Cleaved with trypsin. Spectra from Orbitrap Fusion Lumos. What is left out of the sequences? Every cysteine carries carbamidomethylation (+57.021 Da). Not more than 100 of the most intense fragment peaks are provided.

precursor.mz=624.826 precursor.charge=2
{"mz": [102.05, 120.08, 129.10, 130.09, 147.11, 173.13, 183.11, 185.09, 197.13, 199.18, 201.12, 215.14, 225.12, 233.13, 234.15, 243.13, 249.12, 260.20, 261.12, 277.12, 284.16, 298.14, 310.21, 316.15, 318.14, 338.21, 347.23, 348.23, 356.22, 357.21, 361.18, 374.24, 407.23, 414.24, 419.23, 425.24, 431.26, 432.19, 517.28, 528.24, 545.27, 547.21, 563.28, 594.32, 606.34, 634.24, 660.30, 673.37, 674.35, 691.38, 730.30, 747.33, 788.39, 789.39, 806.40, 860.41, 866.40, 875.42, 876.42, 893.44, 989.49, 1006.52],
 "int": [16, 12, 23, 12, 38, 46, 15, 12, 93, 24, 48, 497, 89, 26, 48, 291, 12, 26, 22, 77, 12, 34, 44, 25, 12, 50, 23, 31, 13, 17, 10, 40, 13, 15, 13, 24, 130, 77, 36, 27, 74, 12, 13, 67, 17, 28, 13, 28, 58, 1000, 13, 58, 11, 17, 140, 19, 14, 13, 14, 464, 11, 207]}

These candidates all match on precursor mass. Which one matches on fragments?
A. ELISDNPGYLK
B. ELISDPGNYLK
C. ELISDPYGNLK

The answer is ELISDPYGNLK, option C.

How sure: 99%
Assignments: 102.05: a1, 129.10: y1-H2O, 130.09: y1-NH3, 147.11: y1, 173.13: int. IS-CO, 183.11: int. IS-H2O, 201.12: int. IS, 215.14: a2, 225.12: b2-H2O, 233.13: int. PY-CO, 243.13: b2, 260.20: y2, 261.12: int. PY, 298.14: int. ISD-H2O, 316.15: int. ISD, 318.14: int. PYG, 338.21: b3-H2O, 356.22: b3, 357.21: y3-NH3, 374.24: y3, 414.24: y4-NH3, 425.24: b4-H2O, 431.26: y4, 432.19: int. PYGN, 545.27: int. PYGNL, 594.32: y5, 674.35: y6-NH3, 691.38: y6, 788.39: y7-H2O, 806.40: y7, 893.44: y8, 989.49: y9-NH3, 1006.52: y9